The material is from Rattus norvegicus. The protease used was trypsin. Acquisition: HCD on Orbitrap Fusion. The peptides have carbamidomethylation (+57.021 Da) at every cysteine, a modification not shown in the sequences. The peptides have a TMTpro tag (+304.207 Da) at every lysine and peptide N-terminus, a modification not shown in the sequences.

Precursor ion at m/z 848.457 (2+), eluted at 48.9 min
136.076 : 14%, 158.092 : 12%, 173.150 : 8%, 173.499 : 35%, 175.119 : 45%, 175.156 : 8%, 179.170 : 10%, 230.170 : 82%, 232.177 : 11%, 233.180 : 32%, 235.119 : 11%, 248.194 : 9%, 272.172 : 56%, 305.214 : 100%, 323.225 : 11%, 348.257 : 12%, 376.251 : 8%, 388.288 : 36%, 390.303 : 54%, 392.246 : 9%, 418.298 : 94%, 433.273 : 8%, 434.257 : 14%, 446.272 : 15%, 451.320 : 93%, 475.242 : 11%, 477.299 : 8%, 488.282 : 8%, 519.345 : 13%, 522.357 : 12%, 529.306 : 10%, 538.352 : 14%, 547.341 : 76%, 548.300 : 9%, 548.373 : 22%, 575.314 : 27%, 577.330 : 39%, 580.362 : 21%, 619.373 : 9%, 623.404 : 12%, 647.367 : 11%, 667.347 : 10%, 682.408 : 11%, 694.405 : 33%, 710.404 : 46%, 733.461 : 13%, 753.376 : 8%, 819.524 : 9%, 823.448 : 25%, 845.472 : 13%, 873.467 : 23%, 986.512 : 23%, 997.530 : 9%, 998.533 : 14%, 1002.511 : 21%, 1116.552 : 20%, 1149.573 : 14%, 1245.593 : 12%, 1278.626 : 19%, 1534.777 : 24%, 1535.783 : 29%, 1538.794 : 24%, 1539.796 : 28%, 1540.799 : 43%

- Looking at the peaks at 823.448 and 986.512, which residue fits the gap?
  The residue matching the gap of 163.064 is tyrosine (Y), residue mass 163.063.

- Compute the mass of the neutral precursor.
  A neutral mass of 1694.899 Da follows from (m/z − 1.00728) × 2.

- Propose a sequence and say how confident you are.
  LEYYENEK
Match confidence: 99%

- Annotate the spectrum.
  imm Y: 136.076
whole tag: 305.214
a1: 390.303
b1: 418.298
y1: 451.320
a2: 519.345
b2: 547.341
y2: 580.362
a3: 682.408
y3: 694.405
b3: 710.404
y4: 823.448
a4: 845.472
b4: 873.467
y5: 986.512
b5: 1002.511
b6: 1116.552
y6: 1149.573
b7: 1245.593
y7: 1278.626

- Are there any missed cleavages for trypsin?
  The peptide contains none.

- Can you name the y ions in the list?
  y1, y2, y3, y4, y5, y6 and y7.

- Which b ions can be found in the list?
  b1, b2, b3, b4, b5, b6 and b7.